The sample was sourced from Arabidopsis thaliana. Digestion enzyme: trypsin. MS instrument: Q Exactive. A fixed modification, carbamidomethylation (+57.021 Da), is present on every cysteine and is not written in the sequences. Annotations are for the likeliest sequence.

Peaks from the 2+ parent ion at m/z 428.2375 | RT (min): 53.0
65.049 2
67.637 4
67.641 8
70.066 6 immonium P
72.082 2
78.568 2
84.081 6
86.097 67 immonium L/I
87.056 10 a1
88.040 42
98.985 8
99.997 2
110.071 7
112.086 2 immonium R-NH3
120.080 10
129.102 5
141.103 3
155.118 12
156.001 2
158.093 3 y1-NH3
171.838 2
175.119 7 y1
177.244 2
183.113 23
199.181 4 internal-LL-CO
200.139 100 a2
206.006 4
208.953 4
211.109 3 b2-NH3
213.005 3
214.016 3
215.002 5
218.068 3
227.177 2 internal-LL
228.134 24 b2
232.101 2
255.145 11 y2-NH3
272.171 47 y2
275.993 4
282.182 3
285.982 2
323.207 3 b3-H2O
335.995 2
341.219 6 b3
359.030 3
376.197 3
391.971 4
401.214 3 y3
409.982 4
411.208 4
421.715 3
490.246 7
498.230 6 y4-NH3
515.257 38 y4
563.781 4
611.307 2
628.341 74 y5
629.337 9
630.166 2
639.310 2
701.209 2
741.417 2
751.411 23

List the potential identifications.
1. NLLNEPR [99%]

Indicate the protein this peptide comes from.
CREG-like beta-barrel domain-containing protein (AXX17_At3g22590, A0A178VLY9), residues 215 to 221 (shared; other genes: 2).

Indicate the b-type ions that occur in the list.
b2 and b3.